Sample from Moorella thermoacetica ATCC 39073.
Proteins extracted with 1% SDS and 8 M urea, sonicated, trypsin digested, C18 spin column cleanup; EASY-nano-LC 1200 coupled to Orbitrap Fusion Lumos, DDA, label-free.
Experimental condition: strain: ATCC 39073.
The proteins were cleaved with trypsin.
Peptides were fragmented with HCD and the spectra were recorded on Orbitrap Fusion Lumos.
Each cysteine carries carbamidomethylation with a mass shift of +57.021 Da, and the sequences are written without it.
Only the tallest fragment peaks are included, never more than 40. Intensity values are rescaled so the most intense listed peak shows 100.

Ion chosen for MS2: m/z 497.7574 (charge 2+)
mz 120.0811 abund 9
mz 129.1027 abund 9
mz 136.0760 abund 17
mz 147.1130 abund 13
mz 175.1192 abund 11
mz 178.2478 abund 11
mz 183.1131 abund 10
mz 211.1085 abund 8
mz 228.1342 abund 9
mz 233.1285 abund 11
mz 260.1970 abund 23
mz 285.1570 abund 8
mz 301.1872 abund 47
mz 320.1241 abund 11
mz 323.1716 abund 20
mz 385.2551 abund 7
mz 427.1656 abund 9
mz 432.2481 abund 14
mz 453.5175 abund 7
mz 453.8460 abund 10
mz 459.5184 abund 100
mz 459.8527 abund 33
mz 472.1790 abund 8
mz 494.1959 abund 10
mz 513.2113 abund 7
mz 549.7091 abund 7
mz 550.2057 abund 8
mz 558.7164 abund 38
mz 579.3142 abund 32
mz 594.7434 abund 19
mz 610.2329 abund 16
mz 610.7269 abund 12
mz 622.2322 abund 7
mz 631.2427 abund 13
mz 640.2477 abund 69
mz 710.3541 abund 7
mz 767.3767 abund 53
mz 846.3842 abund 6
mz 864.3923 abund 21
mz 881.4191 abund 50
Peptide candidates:
1. INGMFGDIK [99%]
Modified residues: none; Chemical formula: C44H71N11O13S; Monoisotopic mass: 993.4954 Da; Share of listed intensity explained: 34%; Bonds covered: 7 of 8; From protein: 5-methyltetrahydrofolate:corrinoid/iron-sulfur protein co-methyltransferase (acsE, Q46389); Residues: 8-16; Observed mass: 993.500 Da
Matched peaks:
mz 120.0811 abund 9 imm. F
mz 129.1027 abund 9 y1-H2O
mz 136.0760 abund 17 n/a
mz 147.1130 abund 13 y1
mz 175.1192 abund 11 n/a
mz 178.2478 abund 11 n/a
mz 183.1131 abund 10 n/a
mz 211.1085 abund 8 b2-NH3
mz 228.1342 abund 9 b2
mz 233.1285 abund 11 n/a
mz 260.1970 abund 23 y2
mz 285.1570 abund 8 b3
mz 301.1872 abund 47 n/a
mz 320.1241 abund 11 int(FGD)
mz 323.1716 abund 20 n/a
mz 385.2551 abund 7 n/a
mz 427.1656 abund 9 n/a
mz 432.2481 abund 14 y4
mz 453.5175 abund 7 n/a
mz 453.8460 abund 10 n/a
mz 459.5184 abund 100 n/a
mz 459.8527 abund 33 n/a
mz 472.1790 abund 8 n/a
mz 494.1959 abund 10 n/a
mz 513.2113 abund 7 n/a
mz 549.7091 abund 7 n/a
mz 550.2057 abund 8 n/a
mz 558.7164 abund 38 n/a
mz 579.3142 abund 32 y5
mz 594.7434 abund 19 n/a
mz 610.2329 abund 16 n/a
mz 610.7269 abund 12 n/a
mz 622.2322 abund 7 n/a
mz 631.2427 abund 13 n/a
mz 640.2477 abund 69 n/a
mz 710.3541 abund 7 y6
mz 767.3767 abund 53 y7
mz 846.3842 abund 6 n/a
mz 864.3923 abund 21 y8-NH3
mz 881.4191 abund 50 y8